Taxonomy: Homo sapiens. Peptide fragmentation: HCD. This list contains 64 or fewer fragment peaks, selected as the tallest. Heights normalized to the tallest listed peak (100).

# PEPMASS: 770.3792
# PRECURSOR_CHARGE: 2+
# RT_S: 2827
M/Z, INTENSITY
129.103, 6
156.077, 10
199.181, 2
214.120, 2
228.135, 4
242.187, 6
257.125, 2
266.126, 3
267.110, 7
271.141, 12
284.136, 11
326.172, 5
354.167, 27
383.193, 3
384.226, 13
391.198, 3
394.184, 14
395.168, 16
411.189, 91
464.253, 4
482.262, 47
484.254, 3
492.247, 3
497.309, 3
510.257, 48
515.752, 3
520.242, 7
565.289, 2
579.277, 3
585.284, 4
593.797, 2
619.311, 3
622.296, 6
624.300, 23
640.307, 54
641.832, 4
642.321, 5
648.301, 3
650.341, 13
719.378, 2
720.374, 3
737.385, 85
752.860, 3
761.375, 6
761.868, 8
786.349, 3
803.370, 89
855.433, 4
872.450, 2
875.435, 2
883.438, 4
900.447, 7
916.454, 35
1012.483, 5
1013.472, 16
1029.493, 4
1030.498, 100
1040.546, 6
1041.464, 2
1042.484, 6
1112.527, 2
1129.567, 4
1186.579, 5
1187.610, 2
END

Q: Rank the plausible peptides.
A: [Gln->pyro-Glu]-QELGVNLYEVQQH 99%

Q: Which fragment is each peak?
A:
y1: 156.077
internal-VN: 214.120
internal-NL: 228.135
internal-QQ: 257.125
y2-H2O: 266.126
y2-NH3: 267.110
internal-GVN: 271.141
y2: 284.136
a3: 326.172
b3: 354.167
a4: 383.193
internal-LGVN: 384.226
internal-NLY: 391.198
y3-H2O: 394.184
y3-NH3: 395.168
b4: 411.189
a5: 482.262
b5-H2O: 492.247
b5: 510.257
y8(2+): 515.752
internal-NLYE: 520.242
y9(2+): 565.289
y10-NH3(2+): 585.284
y10(2+): 593.797
y5-H2O: 622.296
b6: 624.300
y5: 640.307
y11-NH3(2+): 641.832
y11(2+): 650.341
b7-H2O: 719.378
b7: 737.385
precursor-H2O(2+): 761.375
precursor-NH3(2+): 761.868
y6-NH3: 786.349
y6: 803.370
a8: 872.450
b8: 900.447
y7: 916.454
y8-H2O: 1012.483
y8-NH3: 1013.472
b9: 1029.493
y8: 1030.498
y9: 1129.567
y10: 1186.579